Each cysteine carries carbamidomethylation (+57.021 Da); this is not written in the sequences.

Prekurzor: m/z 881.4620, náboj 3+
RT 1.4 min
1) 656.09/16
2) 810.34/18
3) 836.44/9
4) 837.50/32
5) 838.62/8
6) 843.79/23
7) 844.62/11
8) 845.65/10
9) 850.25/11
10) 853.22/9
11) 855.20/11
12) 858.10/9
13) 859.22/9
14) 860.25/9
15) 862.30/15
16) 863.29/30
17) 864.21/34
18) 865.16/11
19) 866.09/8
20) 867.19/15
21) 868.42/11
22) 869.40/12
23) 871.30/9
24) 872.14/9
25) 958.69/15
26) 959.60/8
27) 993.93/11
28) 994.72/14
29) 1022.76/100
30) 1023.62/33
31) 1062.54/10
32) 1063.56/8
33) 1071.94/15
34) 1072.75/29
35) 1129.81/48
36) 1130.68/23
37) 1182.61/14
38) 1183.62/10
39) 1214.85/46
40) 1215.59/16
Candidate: ITGLDVGADDYLVKPFALEELHAR
Est. probability: 90%
Formula: C120H188N30O37
Theoretical neutral mass: 2641.3752 Da
Intensity explained: 42%
Backbone bonds with an ion: 9 of 23
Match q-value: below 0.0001
Precursor neutral mass: 2641.364 Da
Residues the ladder does not order: I1-T2, G3-L4, D9-K14, P15-F16, L18-R24
Fragment annotation: 656.09 b7 | 850.25 y7-NH3 | 853.22 b16++ | 867.19 y7 | 958.69 y16++ | 993.93 y17++ | 1022.76 y18++ | 1071.94 y19++ | 1129.81 y20++ | 1182.61 y10 | 1183.62 y10 isotope | 1214.85 y22++

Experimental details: The protease here was trypsin. Spectra from LTQ Orbitrap Velos. Fragment tolerance: 0.5 m/z.